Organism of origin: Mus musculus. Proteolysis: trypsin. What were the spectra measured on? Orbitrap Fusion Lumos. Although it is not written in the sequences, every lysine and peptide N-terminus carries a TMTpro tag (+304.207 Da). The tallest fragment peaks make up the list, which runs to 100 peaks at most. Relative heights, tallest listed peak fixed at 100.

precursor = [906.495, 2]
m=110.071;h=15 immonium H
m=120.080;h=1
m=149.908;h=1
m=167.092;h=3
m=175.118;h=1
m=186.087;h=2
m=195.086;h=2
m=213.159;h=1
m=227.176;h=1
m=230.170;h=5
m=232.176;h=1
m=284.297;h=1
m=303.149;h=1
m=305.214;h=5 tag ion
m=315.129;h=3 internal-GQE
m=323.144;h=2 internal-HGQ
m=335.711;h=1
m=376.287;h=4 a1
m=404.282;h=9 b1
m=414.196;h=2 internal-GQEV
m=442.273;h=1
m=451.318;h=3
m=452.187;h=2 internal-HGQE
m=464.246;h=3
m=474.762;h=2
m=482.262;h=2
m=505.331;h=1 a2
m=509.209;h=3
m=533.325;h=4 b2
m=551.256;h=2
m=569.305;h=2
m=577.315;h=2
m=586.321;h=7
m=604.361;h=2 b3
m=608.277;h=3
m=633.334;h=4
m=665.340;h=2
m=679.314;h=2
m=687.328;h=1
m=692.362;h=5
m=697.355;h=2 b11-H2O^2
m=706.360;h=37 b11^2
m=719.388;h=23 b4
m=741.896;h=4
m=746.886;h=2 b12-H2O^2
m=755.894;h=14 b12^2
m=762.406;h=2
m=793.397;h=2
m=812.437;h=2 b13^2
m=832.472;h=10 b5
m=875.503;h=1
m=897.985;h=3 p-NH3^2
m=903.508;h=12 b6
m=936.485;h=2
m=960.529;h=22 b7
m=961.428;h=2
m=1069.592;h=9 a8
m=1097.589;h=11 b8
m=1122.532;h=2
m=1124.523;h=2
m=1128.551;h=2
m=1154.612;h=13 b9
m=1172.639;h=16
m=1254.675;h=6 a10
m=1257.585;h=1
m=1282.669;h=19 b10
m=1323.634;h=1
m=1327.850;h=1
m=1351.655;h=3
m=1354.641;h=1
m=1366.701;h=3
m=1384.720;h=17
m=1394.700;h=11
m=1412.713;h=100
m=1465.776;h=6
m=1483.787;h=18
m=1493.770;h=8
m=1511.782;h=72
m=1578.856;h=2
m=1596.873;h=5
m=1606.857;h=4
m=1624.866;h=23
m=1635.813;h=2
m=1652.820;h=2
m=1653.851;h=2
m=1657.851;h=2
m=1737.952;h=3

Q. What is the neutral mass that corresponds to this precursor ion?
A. 1810.975 Da, i.e. (m/z − 1.00728) × 2.

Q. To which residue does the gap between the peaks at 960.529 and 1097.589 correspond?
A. Gap: 137.060 | Match: histidine (H) | Residue mass: 137.059

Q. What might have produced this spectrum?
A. VEADLAGHGQEVLIG, 0.99

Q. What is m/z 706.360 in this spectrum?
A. That peak, m/z 706.360, is b11^2: the first 11 residues (VEADLAGHGQE), charge 2+.